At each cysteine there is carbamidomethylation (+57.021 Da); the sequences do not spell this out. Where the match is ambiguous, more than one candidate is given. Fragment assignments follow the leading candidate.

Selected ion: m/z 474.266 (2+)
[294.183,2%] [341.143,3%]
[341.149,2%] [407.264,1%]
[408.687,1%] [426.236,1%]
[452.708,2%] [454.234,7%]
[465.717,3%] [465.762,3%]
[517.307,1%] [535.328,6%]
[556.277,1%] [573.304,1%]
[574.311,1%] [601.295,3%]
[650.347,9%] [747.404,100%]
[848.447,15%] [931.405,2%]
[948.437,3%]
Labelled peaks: 294.183 [y2+]; 341.143 [int PDQ]; 407.264 [y3+]; 535.328 [y4+]; 601.295 [int PDQIF]; 650.347 [y5+]; 747.404 [y6+]; 848.447 [y7+]
Ranking:
1. VTPDQIFK: 0.99
Modifications: none
Molecular formula: C44H70N10O13
Matched intensity: 83%
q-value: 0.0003
Order not fixed by the main ion series: F7-K8

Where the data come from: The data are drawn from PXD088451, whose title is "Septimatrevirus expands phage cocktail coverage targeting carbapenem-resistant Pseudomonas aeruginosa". Digestion of the proteins employed trypsin. Spectra were acquired on timsTOF HT.